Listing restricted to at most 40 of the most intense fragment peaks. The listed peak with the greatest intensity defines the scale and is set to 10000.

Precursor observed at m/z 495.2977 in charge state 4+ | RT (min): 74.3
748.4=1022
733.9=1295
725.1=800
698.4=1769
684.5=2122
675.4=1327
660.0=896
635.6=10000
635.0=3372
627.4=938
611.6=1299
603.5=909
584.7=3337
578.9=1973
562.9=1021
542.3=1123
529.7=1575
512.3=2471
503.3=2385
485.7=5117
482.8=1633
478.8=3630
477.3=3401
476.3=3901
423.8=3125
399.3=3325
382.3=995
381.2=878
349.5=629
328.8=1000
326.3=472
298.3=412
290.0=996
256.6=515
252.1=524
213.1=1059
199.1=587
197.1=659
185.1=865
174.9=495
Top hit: LLKIEKEAEILSVLSHR
Match probability: 0.99
PTMs: none | Molecular formula: C89H156N24O26 | Error: -0.3 ppm | Intensity explained: 31% | Cleavages seen: 9 of 16 | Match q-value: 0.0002 | Observed mass: 1977.162 Da | Order not fixed by the main ion series: L1-K3, I4-K6, A8-I10, S15-H16
Ion assignments:
174.9  y1
399.3  y3
512.3  y4
256.6  y4²⁺
611.6  y5
698.4  y6
562.9  y10²⁺
627.4  y11²⁺
542.3  y14³⁺
584.7  b10²⁺
684.5  b12²⁺
733.9  b13²⁺
381.2  y3-H2O
382.3  y3-NH3
725.1  b13-H2O²⁺
199.1  a2

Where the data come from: Proteins were digested with trypsin. Fragment tolerance: 0.5 m/z.